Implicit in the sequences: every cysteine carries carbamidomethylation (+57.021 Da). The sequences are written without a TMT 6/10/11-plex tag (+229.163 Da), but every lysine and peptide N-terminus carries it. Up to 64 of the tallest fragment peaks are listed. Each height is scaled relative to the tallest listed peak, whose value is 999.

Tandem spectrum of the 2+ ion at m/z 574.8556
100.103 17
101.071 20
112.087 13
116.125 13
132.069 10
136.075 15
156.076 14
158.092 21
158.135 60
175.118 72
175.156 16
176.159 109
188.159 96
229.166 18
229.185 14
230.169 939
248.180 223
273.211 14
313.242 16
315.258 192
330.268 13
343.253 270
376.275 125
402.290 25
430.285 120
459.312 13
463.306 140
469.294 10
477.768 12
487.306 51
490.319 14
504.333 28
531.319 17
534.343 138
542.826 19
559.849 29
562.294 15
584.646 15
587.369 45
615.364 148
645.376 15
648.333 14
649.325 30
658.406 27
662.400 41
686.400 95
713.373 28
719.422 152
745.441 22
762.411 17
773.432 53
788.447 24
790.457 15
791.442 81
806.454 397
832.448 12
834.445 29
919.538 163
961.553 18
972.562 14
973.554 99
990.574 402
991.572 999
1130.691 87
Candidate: LSGQASK
Confidence: 0.99
Calculated monoisotopic mass: 1147.6967 Da | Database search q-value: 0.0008 | From protein: Intraflagellar transport protein 140 homolog (NEMVEDRAFT_v1g122551, A7SLF0) | Organism: Nematostella vectensis
Peak labels: 101.071 (imm. Q); 230.169 (intact tag); 315.258 (a1); 343.253 (b1); 376.275 (y1); 402.290 (a2); 430.285 (b2); 459.312 (a3); 463.306 (y2); 469.294 (b3-18); 487.306 (b3); 534.343 (y3); 587.369 (a4); 615.364 (b4); 645.376 (y4-17); 658.406 (a5); 662.400 (y4); 686.400 (b5); 719.422 (y5); 745.441 (a6); 773.432 (b6); 788.447 (y6-18); 806.454 (y6)

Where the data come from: The origin of the sample is Nematostella vectensis. Sample details: material: decellularized mesoglea (extracellular matrix). Proteins were subjected to digestion with trypsin. Instrument = Q Exactive.